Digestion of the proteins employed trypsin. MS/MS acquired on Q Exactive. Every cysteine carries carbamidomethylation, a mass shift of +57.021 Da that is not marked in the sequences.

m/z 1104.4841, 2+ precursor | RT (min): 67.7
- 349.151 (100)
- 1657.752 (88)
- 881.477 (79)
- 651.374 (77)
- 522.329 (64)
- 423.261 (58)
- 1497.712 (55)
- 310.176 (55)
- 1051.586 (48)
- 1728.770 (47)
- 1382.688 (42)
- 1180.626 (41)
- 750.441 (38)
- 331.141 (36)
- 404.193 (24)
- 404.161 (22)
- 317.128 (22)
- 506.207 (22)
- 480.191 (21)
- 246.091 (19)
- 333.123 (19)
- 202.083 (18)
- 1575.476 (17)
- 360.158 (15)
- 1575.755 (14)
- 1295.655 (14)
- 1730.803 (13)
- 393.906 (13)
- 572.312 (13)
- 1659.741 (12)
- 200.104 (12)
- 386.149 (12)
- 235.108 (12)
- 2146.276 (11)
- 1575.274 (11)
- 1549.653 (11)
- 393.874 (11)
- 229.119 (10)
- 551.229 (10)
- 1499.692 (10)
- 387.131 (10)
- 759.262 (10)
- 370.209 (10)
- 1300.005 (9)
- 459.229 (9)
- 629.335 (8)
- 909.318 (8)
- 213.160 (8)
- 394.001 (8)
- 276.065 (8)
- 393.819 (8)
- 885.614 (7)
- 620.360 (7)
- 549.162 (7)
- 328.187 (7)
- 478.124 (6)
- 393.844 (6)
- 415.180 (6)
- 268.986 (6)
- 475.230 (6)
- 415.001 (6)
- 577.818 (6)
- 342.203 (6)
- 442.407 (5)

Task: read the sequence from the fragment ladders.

The precursor's neutral mass is 2206.954 Da, given m/z 1104.4841 and charge 2+.

In the y series, reading runs from the C-terminus and begins at water plus a proton (19.018):
y2 310.176: +291.158 = a gap that could be K + Y
y3 423.261: +113.085 = L/I
y4 522.329: +99.068 = V
y5 651.374: +129.045 = E
y6 750.441: +99.067 = V
y7 881.477: +131.036 = M
y9 1051.586: +170.109 = a gap that could be A + V, or G + L/I
y10 1180.626: +129.040 = E
y11 1295.655: +115.029 = D
y12 1382.688: +87.033 = S
y13 1497.712: +115.024 = D
y14 1657.752: +160.040 = C(+57.02)
y15 1728.770: +71.018 = A
Final y -> MH+: 479.19 = a stretch that the mass alone does not identify

Stepping through the b ions from the N-terminus, beginning from a proton (1.007):
b2 235.108: +234.101 = a gap that could be A + Y, or F + S, or H + P
b3 349.151: +114.043 = N
b4 480.191: +131.040 = M
b5 551.229: +71.038 = A

Sequence with mass gaps: [234.101]NMACDSDE[170.109]MVEVL[291.158]. Leu and Ile weigh the same, so both are written L.

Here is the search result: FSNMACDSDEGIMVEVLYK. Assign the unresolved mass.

234.101 = FS (calculated 234.100)
170.109 = GI (calculated 170.106)
291.158 = YK (calculated 291.158)
Whole peptide: calculated 2206.958 Da, measured 2206.954.

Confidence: very high
Ions assigned: int SN 202.083 | int VL 213.160 | int VE 229.119 | b2 235.108 | int NM 246.091 | int CD 276.065 | y2 310.176 | int NMA 317.128 | int VEV 328.187 | b3-H2O 331.141 | int SNM 333.123 | int EVL 342.203 | b3 349.151 | int MVE 360.158 | int SNMA 404.161 | int DEGI 415.180 | y3 423.261 | int MVEV 459.229 | int CDSD 478.124 | b4 480.191 | y4 522.329 | b5 551.229 | y5 651.374 | y6 750.441 | y7 881.477 | y9 1051.586 | y10 1180.626 | y11 1295.655 | y12 1382.688 | y13 1497.712 | y14 1657.752 | y15 1728.770